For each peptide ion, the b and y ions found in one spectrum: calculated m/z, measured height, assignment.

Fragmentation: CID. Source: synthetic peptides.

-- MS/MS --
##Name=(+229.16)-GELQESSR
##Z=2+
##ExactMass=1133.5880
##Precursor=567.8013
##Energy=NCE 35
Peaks
175.1190 ... 14 y1
262.1510 ... 5 y2
287.1917 ... 5 b1
349.1830 ... 57 y3
416.2343 ... 43 b2
478.2256 ... 10 y4
529.3184 ... 38 b3
606.2842 ... 10 y5
657.3769 ... 52 b4
719.3682 ... 38 y6
786.4195 ... 100 b5
848.4108 ... 14 y7
873.4515 ... 29 b6
960.4836 ... 24 b7

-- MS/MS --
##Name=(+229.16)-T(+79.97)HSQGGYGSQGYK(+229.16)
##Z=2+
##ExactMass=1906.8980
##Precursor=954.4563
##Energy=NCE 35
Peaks
376.2757 ... 32 y1
411.1842 ... 39 b1
516.2716 ... 4 y7^2
539.3391 ... 15 y2
544.7823 ... 2 y8^2
548.2431 ... 8 b2
549.2344 ... 1 b8^2
573.2931 ... 2 y9^2
592.7504 ... 4 b9^2
596.3605 ... 43 y3
635.2751 ... 5 b3
637.3223 ... 5 y10^2
656.7797 ... 3 b10^2
680.8384 ... 2 y11^2
685.2904 ... 5 b11^2
724.4191 ... 18 y4
749.3678 ... 18 y12^2
763.3337 ... 22 b4
766.8221 ... 7 b12^2
811.4511 ... 28 y5
820.3552 ... 29 b5
868.4726 ... 54 y6
877.3766 ... 22 b6
1031.5359 ... 17 y7
1040.4399 ... 28 b7
1088.5574 ... 30 y8
1097.4614 ... 9 b8
1145.5789 ... 72 y9
1184.4935 ... 2 b9
1273.6375 ... 33 y10
1312.5520 ... 9 b10
1360.6694 ... 46 y11
1369.5735 ... 6 b11
1497.7284 ... 100 y12
1532.6368 ... 17 b12

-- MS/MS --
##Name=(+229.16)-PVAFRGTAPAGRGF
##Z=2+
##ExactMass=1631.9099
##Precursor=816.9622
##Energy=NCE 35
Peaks
327.2230 ... 1 b1
379.2088 ... 3 y3
426.2914 ... 16 b2
436.2303 ... 4 y4
497.3285 ... 21 b3
507.2674 ... 2 y5
515.3058 ... 6 b8^2
563.8322 ... 4 b9^2
568.8016 ... 2 y11^2
599.3507 ... 8 b10^2
604.3202 ... 25 y6
627.8615 ... 12 b11^2
644.3969 ... 16 b4
653.8544 ... 4 y13^2
675.3573 ... 23 y7
705.9120 ... 100 b12^2
734.4227 ... 91 b13^2
776.4050 ... 14 y8
800.4980 ... 37 b5
833.4265 ... 39 y9
857.5195 ... 2 b6
958.5671 ... 8 b7
989.5275 ... 3 y10
1029.6042 ... 22 b8
1126.6571 ... 1 b9
1136.5959 ... 4 y11
1197.6942 ... 4 b10
1207.6331 ... 4 y12
1254.7156 ... 9 b11